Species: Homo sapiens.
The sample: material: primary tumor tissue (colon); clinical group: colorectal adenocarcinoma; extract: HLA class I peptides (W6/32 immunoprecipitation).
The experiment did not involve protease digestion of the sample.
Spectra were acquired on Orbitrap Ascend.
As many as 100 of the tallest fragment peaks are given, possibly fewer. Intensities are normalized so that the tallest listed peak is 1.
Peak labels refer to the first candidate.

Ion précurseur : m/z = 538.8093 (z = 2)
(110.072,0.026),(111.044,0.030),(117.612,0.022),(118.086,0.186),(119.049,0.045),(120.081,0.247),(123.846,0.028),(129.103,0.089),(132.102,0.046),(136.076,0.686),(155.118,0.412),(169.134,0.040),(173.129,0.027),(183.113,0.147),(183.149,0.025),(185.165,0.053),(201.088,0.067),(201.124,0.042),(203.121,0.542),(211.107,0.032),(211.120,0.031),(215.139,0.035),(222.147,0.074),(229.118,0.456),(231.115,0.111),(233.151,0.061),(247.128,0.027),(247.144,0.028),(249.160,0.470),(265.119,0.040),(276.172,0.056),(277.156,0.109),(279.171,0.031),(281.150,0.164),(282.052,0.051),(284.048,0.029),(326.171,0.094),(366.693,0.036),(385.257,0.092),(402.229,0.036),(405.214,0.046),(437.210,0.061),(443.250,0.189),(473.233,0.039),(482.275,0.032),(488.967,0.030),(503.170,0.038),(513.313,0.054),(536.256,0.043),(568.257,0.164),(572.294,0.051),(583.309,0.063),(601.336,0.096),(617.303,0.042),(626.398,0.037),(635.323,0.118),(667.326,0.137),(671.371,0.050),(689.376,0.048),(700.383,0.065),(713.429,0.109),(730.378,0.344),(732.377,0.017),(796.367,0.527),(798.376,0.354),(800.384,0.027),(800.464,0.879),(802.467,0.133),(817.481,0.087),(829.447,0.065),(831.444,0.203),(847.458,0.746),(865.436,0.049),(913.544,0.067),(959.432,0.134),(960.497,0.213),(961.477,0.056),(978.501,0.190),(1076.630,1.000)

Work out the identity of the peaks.
m/z 132.10: y1 +L
m/z 385.26: y3 +PR
m/z 513.31: y4 +Q
m/z 626.40: y5 +L
m/z 713.43: y6 +S
m/z 800.46: y7 +S
m/z 913.54: y8 +L
m/z 277.16: b2 +YL
m/z 249.16: a2
m/z 136.08: imm(Y)

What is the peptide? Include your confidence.
YLSSLQPRL
Confidence: confident
Also possible: n/a
Looks chimeric with: VMFKEPVEV (2+), giving y1 118.09, b2 231.12, y2 247.13, y4 443.25, y5 572.29, b5 635.32, b6 732.38, b7 831.44, y7 847.46, y8 978.50